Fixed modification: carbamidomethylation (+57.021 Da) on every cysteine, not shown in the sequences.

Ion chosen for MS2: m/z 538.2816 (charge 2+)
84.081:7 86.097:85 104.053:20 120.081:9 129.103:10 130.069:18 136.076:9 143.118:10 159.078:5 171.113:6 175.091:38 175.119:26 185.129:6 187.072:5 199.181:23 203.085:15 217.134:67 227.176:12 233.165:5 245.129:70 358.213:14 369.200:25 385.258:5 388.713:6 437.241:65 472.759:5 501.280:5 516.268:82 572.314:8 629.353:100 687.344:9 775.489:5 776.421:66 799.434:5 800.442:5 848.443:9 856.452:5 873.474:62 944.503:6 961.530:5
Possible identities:
1) MAPFIFGHR | 0.99
Molecular formula: C51H74N14O10S; Theoretical neutral mass: 1074.5433 Da; Error: +5.0 ppm; Share of listed intensity explained: 82%; Bond coverage: 7 of 8; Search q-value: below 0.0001; Order taken from the database: G7-H8
Fragment annotation:
m/z 629.353: y5
m/z 86.097: immonium L/I
m/z 516.268: y4
m/z 245.129: int(PF)
m/z 217.134: int(PF-28)
m/z 776.421: y6
m/z 437.241: y7^2+
m/z 873.474: y7
m/z 175.091: a2
m/z 175.119: y1
m/z 369.200: y3
m/z 104.053: immonium M
m/z 203.085: b2
m/z 358.213: int(PFI)
m/z 120.081: immonium F
m/z 388.713: y6^2+
m/z 944.503: y8
m/z 472.759: y8^2+
m/z 856.452: y7-17

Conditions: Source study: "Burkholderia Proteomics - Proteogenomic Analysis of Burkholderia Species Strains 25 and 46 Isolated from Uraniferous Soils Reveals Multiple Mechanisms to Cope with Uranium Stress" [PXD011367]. Species of origin: Burkholderia sp. H5.7(2011). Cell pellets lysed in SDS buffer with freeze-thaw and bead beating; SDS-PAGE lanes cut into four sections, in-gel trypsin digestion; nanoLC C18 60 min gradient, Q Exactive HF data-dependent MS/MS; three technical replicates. Sample details: strain: SRS-46; genome: SAMN08567954; material: cells; treatment: uranyl nitrate; dose: 1000 µM uranium; time: 1 day; medium: 4 M medium with 0.04% yeast extract. Proteins were proteolysed with trypsin.